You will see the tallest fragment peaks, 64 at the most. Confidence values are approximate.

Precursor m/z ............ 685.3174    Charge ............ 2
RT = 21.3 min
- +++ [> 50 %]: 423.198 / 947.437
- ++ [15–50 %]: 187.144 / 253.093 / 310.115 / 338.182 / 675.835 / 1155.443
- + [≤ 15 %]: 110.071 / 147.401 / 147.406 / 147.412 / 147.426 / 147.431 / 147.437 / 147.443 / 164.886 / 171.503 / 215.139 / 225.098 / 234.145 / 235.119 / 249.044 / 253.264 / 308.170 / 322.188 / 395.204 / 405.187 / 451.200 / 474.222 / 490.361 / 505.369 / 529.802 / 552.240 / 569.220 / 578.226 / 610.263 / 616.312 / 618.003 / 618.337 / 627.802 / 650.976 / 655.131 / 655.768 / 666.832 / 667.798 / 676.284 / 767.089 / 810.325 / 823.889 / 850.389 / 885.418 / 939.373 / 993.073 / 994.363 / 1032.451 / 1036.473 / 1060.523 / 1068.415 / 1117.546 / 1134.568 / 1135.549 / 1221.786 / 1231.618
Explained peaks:
| m/z | ion |
|---|---|
| 338.182 | y2 |
| 850.389 | y6 |
| 947.437 | y7 |
| 474.222 | y7^2 |
| 1060.523 | y8 |
| 1117.546 | y9 |
| 627.802 | y10^2 |
| 253.093 | b2 |
| 310.115 | b3 |
| 423.198 | b4 |
| 1032.451 | b9 |
| 405.187 | b4-H2O |
| 225.098 | a2 |
| 395.204 | a4 |
| 308.170 | int(HGI) |
| 610.263 | int(PPYHD) |
| 110.071 | imm(H) |
Best candidate: DHGIPPYHDYR, probability 99%
Mods: none | Chemical formula: C62H84N18O18 | Share of listed intensity explained: 54% | Observed mass: 1368.620 Da

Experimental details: Experimental condition: run type: standard. The method of fragmentation was HCD. Material: synthetic peptides.